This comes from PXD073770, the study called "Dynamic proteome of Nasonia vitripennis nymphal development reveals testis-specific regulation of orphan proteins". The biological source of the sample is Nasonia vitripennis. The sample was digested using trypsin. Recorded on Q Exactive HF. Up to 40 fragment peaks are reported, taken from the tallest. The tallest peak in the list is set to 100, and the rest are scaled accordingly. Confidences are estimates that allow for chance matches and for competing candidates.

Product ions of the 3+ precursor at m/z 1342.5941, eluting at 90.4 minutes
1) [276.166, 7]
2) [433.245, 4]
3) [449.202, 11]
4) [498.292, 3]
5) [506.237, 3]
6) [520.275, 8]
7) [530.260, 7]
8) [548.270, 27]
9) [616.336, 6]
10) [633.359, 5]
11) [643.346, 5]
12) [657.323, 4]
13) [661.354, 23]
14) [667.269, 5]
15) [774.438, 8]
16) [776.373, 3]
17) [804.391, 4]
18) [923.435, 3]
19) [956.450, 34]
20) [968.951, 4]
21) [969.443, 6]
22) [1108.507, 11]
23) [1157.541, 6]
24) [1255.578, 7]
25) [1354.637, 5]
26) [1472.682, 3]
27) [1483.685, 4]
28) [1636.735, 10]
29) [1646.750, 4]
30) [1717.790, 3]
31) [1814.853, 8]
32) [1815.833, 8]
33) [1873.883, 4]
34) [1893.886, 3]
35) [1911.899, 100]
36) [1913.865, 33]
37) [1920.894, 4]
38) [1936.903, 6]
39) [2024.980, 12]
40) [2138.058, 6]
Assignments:
506.24 y4
776.37 y7
923.44 y8
968.95 y17++
1157.54 y10
1472.68 y13
1936.90 y17
ID: FSNDLGEIEDFSWDSM(+15.99)SLPGFYSDISFFNGVSM(+15.99)PR (confidence 60%)
Measured neutral mass: 4024.760 Da
Another precursor seems to contribute: DLYGVILPPAYEVFPYYFFDTR (2+), giving y2 276.17, b4 449.20, b5 548.27, b6 661.35, b7 774.44, y8 1108.51, y9 1255.58, y11 1483.69, y12 1646.75, y13 1717.79, y14 1814.85, y15 1911.90, y16 2024.98, y17 2138.06